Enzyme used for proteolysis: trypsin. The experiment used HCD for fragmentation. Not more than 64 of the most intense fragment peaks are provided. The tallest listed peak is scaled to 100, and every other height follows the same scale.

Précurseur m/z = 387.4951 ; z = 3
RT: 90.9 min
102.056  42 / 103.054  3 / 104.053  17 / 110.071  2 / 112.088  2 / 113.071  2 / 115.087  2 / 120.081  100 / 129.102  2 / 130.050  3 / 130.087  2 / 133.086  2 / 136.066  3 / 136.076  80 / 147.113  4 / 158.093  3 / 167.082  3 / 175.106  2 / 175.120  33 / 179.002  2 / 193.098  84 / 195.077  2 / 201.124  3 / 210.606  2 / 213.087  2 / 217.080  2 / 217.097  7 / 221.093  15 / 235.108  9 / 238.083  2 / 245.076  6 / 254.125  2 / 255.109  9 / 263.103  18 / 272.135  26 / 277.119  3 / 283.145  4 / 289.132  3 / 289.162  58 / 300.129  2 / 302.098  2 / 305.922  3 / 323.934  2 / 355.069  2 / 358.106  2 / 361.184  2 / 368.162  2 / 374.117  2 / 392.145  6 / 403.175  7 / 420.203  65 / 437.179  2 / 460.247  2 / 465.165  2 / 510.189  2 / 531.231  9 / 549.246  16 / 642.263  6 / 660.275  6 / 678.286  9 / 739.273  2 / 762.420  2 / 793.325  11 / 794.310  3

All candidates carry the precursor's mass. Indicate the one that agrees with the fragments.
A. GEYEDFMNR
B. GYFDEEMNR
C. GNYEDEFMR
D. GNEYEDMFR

Option: B; peptide: GYFDEEMNR. Matches among the b and y ions: 4 for A, 9 for B, 1 for C and 1 for D.

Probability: 99%
Peak annotations:
120.081  immonium F
193.098  a2
136.076  immonium Y
420.203  y3
289.162  y2
102.056  immonium E
175.120  y1
272.135  y2-NH3
263.103  int(FD)
104.053  immonium M
549.246  y4
221.093  b2
793.325  y6
531.231  y4-H2O
235.108  int(FD-CO)
678.286  y5
403.175  y3-NH3
660.275  y5-H2O
245.076  int(DE)
392.145  int(FDE)
158.093  y1-NH3
374.117  int(DEE)
368.162  b3
210.606  y3 2+
112.088  immonium R-NH3